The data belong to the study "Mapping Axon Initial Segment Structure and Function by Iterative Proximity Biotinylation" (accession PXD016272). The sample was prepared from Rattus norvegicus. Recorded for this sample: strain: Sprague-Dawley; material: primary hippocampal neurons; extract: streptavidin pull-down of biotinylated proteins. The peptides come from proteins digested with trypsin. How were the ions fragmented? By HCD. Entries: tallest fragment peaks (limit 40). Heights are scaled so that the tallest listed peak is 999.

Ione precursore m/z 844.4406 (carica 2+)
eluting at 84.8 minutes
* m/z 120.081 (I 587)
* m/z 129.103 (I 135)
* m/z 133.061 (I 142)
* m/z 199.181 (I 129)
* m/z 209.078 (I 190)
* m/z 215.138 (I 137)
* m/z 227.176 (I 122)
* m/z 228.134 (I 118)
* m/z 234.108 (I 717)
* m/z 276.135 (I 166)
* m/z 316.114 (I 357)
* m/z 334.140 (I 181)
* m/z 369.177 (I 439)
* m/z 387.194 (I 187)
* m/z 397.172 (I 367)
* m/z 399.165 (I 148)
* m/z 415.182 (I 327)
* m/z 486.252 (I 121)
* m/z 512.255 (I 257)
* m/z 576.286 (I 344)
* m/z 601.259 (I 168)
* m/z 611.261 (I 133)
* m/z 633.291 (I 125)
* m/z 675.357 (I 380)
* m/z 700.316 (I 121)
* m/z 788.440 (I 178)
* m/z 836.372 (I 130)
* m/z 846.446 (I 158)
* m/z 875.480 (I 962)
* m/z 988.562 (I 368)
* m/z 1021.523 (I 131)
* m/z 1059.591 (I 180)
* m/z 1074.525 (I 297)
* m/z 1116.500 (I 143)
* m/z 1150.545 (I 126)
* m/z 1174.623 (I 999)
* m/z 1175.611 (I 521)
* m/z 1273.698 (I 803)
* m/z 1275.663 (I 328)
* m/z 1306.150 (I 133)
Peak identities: 576.286 is y4; 675.357 is y5; 788.440 is y6; 875.480 is y7; 988.562 is y8; 1059.591 is y9; 1174.623 is y10; 1273.698 is y11; 316.114 is b3; 415.182 is b4; 700.316 is b7; 397.172 is b4-H2O; 611.261 is b6-H2O
Candidate: EEGVVDALSIVC[+57.0215]QLR [0.99]
Mods: carbamidomethylation on C12
Formula: C71H122N20O25S
Precursor mass error: +3.3 ppm
Share of listed intensity explained: 48%
Bonds covered: 9 of 14
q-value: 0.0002
Measured neutral mass: 1686.867 Da
Stretches of unproven order: E1-G3, C12-R15